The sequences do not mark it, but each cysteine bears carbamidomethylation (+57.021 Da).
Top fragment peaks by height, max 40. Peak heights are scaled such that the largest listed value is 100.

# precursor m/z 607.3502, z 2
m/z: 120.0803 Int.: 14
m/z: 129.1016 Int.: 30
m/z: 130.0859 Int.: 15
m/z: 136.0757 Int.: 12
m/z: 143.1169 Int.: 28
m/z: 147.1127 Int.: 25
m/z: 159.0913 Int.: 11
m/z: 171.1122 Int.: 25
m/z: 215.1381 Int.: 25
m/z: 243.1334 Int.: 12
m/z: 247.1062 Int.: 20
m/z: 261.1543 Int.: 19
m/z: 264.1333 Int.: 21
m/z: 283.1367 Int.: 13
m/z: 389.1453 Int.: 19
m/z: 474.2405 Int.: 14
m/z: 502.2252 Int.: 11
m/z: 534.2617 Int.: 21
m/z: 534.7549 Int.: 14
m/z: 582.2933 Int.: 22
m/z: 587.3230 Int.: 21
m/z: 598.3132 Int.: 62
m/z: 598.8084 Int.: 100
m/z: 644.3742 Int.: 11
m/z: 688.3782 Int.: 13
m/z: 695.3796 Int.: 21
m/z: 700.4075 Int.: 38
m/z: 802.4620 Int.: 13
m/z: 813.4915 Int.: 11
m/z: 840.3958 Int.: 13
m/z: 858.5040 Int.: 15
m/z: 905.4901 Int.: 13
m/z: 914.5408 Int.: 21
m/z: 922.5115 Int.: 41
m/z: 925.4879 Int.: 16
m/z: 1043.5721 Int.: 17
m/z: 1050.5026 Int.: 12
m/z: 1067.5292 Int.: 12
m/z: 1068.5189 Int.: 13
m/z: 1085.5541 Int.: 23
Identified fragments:
587.3230: y6
700.4075: y7
813.4915: y8
914.5408: y9
1043.5721: y10
171.1122: b2
143.1169: a2
Likeliest peptide: AVETILNAIGGR
Probability: 90%
Monoisotopic mass: 1212.6826 Da; Mass error: +2.6 ppm; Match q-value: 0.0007; Protein: UNC-34 (unc-34, G5EG53)

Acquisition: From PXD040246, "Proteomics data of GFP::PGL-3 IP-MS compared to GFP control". Source organism: Caenorhabditis elegans. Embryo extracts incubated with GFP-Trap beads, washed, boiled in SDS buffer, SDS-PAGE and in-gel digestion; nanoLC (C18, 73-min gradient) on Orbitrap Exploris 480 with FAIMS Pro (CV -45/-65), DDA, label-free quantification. Conditions of this sample: material: embryos; treatment: heat stress (26 °C); extract: GFP-Trap immunoprecipitation. Enzyme used for proteolysis: trypsin. Spectra were acquired by HCD fragmentation; the instrument was Orbitrap Exploris 480.